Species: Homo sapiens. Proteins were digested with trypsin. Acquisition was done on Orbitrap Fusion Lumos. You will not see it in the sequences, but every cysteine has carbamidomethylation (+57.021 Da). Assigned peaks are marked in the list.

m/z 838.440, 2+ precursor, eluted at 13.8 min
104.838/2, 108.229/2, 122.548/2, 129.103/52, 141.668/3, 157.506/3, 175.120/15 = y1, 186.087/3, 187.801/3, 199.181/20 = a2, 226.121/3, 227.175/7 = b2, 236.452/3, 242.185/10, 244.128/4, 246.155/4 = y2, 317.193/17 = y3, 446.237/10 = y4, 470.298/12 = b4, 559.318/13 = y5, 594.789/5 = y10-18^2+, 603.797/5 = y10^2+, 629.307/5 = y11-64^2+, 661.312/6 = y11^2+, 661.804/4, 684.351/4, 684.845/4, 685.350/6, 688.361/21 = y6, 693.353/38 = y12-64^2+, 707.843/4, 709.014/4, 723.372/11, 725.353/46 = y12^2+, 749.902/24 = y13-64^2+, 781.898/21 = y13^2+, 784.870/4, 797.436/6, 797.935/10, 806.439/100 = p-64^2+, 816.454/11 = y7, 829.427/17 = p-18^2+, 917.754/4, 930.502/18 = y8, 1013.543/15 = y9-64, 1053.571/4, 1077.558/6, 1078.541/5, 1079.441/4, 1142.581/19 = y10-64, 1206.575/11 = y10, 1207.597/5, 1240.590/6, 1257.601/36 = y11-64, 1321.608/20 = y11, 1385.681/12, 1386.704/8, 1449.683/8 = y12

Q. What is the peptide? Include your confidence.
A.
* ILKDEM[+15.9949]NKEIEAAR: 99%

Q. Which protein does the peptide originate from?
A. Outer dense fiber protein 2 (ODF2, Q5BJF6), residues 573 to 586.